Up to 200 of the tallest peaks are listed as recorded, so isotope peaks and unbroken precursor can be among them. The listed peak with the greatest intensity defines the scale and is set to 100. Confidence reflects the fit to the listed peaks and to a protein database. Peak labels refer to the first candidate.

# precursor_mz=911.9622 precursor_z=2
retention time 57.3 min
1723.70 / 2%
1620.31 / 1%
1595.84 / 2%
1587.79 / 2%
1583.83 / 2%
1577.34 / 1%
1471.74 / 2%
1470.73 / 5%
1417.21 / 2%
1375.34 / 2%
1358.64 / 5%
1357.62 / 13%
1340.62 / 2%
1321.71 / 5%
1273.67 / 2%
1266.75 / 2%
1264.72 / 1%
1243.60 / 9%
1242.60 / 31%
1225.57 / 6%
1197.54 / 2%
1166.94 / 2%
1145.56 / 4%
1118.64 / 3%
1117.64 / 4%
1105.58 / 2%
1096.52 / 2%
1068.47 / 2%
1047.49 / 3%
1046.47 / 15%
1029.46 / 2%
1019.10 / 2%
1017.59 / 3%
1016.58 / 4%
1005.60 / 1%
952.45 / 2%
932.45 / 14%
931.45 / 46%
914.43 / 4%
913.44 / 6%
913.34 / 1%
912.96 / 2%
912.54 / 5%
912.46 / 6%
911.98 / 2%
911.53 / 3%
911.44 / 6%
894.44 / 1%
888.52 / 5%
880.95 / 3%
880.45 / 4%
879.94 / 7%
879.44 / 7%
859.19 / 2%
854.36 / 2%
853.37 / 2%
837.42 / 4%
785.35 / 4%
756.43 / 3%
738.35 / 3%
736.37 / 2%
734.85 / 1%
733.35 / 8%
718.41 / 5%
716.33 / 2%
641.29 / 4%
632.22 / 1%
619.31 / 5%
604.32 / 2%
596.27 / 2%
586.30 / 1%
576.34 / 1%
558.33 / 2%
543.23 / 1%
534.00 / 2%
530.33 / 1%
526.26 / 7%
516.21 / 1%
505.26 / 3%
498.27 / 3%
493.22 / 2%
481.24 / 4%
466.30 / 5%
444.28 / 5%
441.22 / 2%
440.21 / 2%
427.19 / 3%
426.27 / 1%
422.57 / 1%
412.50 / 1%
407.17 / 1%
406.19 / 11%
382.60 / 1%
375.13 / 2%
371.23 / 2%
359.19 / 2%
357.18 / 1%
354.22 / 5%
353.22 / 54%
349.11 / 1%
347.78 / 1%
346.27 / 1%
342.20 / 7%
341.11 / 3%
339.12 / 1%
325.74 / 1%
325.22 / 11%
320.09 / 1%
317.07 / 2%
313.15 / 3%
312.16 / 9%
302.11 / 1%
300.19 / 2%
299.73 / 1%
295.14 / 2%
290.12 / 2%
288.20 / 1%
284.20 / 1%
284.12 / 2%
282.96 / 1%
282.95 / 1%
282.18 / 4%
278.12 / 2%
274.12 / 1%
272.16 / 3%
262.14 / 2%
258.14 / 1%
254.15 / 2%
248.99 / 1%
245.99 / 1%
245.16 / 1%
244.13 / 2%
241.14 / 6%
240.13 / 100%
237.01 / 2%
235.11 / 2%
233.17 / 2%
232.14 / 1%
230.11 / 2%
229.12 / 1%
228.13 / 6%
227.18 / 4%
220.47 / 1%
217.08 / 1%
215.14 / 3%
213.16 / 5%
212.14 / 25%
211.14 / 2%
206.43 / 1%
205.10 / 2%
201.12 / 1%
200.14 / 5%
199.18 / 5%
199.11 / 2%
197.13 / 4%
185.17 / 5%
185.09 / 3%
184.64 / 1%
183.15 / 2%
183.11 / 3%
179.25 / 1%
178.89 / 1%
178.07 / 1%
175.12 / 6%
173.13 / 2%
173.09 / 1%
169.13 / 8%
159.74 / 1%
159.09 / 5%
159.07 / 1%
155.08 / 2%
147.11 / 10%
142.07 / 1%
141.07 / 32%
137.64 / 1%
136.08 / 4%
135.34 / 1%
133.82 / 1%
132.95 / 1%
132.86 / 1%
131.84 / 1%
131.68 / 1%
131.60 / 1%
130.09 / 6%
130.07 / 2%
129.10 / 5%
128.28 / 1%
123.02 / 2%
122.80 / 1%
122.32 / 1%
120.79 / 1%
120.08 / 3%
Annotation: 240.13 b2, 353.22 b3, 931.45 y9, 141.07 b1, 1242.60 y12, 212.14 a2, 1046.47 y10, 932.45 y9 iso1, 1357.62 y13, 325.22 a3, 406.19 y4, 147.11 y1, 1243.60 y12 iso1, 312.16 internal-DPV, 169.13 internal-PV-CO, 733.35 y7, 526.26 internal-PTNNV, 342.20 internal-ILD, 241.14 b2 iso1, 1225.57 y12-NH3, 130.09 y1-NH3, 213.16 internal-VI, 199.18 internal-IL-CO, 619.31 y6, 354.22 b3 iso1, 185.17 internal-VI-CO, 129.10 y1-H2O, 466.30 b4, 227.18 internal-IL, 197.13 internal-PV, 427.19 internal-PTNN, 505.26 y5, 313.15 internal-PTN, 262.14 y2, 1029.46 y10-NH3, 716.33 y7-NH3, 199.11 internal-PT, 244.13 y2-H2O, 295.14 internal-PTN-H2O, 142.07 b1 iso1, 229.12 internal-LD, 201.12 internal-LD-CO
Proposed sequence: (+43.01)-PVILDPVDPTNNVSGDK
Reliability: firm, 99%
Mods: carbamylation on the N-terminus; Monoisotopic mass: 1821.9109 Da; Error: -0.6 ppm; Bond coverage: 13 of 16; Species: Homo sapiens; Measured neutral mass: 1821.910 Da; Order not shown by the fragments: P6-V7, P9-T10, S14-G15

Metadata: Sample origin: Homo sapiens. The sample: clinical group: histologically normal; time: adult; material: monocytes; extract: basic reversed-phase peptide fractionation; method: basic reversed-phase fractionation, LTQ Orbitrap Elite; fraction: 06. Proteins were cut into peptides with trypsin. Dissociation method: HCD.